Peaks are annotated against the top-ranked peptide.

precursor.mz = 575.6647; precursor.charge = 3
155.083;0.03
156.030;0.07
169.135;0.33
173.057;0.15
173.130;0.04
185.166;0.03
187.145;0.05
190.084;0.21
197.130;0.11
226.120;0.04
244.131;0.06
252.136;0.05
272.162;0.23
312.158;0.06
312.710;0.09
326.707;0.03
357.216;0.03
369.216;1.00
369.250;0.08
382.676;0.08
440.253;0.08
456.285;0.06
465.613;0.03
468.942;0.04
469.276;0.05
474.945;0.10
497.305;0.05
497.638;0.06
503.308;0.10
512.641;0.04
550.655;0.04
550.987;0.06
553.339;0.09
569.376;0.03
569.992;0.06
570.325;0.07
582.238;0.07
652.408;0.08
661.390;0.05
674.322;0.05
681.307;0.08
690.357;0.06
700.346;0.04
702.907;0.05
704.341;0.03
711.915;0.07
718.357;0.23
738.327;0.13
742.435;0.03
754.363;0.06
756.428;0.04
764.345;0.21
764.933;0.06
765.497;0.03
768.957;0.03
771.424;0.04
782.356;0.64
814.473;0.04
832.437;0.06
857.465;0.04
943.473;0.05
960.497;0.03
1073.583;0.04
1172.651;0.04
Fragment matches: y2+ (190.084); y6+ (704.341); y7+ (832.437); y8+ (960.497); y9+ (1073.583); y10+ (1172.651); y13++ (764.933); y14++ (814.473); b2+ (197.130); b3+ (312.158); b4+ (440.253); b5+ (553.339); b6+ (652.408); b6++ (326.707); b7+ (765.497); b11++ (661.390); b12++ (711.915); y2-NH3+ (173.057); y8-NH3+ (943.473); b12-H2O++ (702.907); a2+ (169.135); prec-NH3+++ (569.992); DKI internal (357.216); VDKI internal (456.285); prec-NH3+++ isotope (570.325)
Proposed sequence: PVDKIVLQKYHTING
Est. probability: 99%
Modifications: none; Monoisotopic mass: 1723.9621 Da; Precursor error: +5.9 ppm; Explained intensity: 31%; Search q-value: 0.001; Protein: Heterogeneous nuclear ribonucleoproteins A2/B1 (HNRNPA2B1, P22626); Protein positions: 165-179; Species: Homo sapiens

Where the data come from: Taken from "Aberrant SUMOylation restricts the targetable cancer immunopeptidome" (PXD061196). The analysed material came from Homo sapiens. The study asks how aberrant SUMOylation shapes the HLA class-I immunopeptidome of lymphoma and other cancer cells. A panel of lymphoma cell lines was profiled by HLA-I ligandomics, and selected lines were treated with the SUMOylation inhibitor subasumstat (TAK-981), IFN-gamma or both. This deposit holds a single HLA class-I ligand run from one untreated panel cell line. The sample: strain: Karpas-1106P; material: cells (cell line); health: primary mediastinal large B-cell lymphoma; extract: HLA class-I bound peptides (W6/32 immunopurification). Protease digestion: not performed. The measurements used Q Exactive as the mass spectrometer and HCD for fragmentation.